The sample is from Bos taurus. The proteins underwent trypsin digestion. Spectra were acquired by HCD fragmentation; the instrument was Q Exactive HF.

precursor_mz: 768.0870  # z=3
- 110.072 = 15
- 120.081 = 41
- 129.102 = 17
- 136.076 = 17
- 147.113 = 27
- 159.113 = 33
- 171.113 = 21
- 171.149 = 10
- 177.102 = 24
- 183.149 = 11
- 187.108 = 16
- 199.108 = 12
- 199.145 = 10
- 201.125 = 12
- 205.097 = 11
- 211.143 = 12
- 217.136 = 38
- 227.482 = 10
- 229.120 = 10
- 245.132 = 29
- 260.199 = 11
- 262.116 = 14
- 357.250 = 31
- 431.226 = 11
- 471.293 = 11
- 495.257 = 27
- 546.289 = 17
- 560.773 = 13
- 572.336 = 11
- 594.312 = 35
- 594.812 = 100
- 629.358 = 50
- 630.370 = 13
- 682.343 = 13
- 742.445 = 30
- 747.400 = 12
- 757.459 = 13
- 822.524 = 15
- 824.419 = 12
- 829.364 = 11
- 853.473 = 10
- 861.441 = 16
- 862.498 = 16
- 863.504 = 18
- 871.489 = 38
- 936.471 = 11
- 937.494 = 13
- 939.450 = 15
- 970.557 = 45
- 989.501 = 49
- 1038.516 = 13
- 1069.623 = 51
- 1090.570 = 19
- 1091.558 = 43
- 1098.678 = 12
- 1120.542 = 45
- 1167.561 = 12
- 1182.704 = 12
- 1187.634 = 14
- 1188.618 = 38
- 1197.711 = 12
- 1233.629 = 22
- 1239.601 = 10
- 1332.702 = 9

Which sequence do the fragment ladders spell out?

Charge 3+ and m/z 768.0870 put the neutral mass of the precursor at 2301.239 Da.

y series, C-terminal end first, starting from the mass of water plus a proton (19.018):
y1 147.113: +128.095 = K
y2 260.199: +113.086 = L/I
y3 357.250: +97.051 = P
y4 471.293: +114.043 = N
y5 572.336: +101.043 = T
y6 629.358: +57.022 = G
y7 742.445: +113.087 = L/I
y8 871.489: +129.044 = E
y9 970.557: +99.068 = V
y10 1069.623: +99.066 = V
y11 1182.704: +113.081 = L/I
Intact peptide (MH+) less the final y ion: 1119.54 = a stretch of undetermined residues

The b ions, taken from the N-terminus, build up from a proton (1.007):
b? 747.400: +746.393 = a stretch of undetermined residues
b? 861.441: +114.041 = N
b? 989.501: +128.060 = Q
b? 1120.542: +131.041 = M
b? 1233.629: +113.087 = L/I
b? 1332.702: +99.073 = V

That gives [gap 746.393]NQMLVVELGTNPLK; these steps do not settle the rest. I and L are not distinguished.

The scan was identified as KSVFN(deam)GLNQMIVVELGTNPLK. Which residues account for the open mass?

The gap of 746.393 is KSVFN(deam)GL, calculated 746.396.
The whole peptide comes to 2301.240 Da, against 2301.239 measured.

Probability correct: 85%
Peak assignments: immonium F at 120.081 | y1-H2O at 129.102 | y1 at 147.113 | internal SV-CO at 159.113 | internal GL at 171.113 | internal VV-CO at 171.149 | internal PL-CO at 183.149 | internal SV at 187.108 | b2-NH3 at 199.108 | internal VV at 199.145 | internal PL at 211.143 | internal MI-CO at 217.136 | internal MI at 245.132 | y2 at 260.199 | y3 at 357.250 | b8²⁺ at 431.226 | y4 at 471.293 | b9²⁺ at 495.257 | b10²⁺ at 560.773 | y5 at 572.336 | y6 at 629.358 | y7 at 742.445 | b7 at 747.400 | y8-H2O at 853.473 | b8 at 861.441 | y8 at 871.489 | y9 at 970.557 | b9 at 989.501 | y10 at 1069.623 | b10 at 1120.542 | y11 at 1182.704 | b11 at 1233.629 | b12 at 1332.702